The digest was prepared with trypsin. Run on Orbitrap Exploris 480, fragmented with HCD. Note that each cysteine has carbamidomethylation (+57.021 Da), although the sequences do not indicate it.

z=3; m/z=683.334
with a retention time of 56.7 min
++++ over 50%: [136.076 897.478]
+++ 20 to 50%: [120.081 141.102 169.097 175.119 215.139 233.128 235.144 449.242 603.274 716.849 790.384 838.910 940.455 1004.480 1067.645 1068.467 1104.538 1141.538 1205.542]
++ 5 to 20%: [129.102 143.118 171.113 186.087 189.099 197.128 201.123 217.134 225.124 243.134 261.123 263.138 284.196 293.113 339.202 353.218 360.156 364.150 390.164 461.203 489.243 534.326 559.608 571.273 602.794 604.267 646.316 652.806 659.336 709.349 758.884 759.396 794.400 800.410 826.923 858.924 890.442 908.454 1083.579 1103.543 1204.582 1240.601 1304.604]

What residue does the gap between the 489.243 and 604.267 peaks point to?
Observed 115.024, residue mass 115.027, matched to aspartate (D).

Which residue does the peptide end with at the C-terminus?
Arginine, R.

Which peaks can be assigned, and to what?
y1+ +R: 175.12
y4+ +EQG: 489.24
y5+ +D: 604.27
y10+: 1205.54
y10++: 603.27
y11+ +V: 1304.60
y11++: 652.81
y12++ +L: 709.35
y13++ +V: 758.88
y14++ +A: 794.40
y15++ +E: 858.92
y16++ +Y: 940.46
b2+ +AP: 169.10
b4+ +YE: 461.20
y9-CH4SO+: 1004.48
y10-CH4SO+: 1141.54
y10-CH4SO++: 571.27
y11-CH4SO+: 1240.60
y15-CH4SO++: 826.92
y16-CH4SO++: 908.45
a2+: 141.10
internal AVL: 284.20
internal YEA: 364.15
internal PYE: 390.16
immonium F: 120.08
immonium Y: 136.08

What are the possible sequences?
APYEAVLVHGFM(ox)LDEQGR (prob. 99%)

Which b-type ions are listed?
b2 and b4.

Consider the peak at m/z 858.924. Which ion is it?
m/z 858.924: y15++, the last 15 residues (EAVLVHGFMLDEQGR), charge 2+.

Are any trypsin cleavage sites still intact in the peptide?
No, none.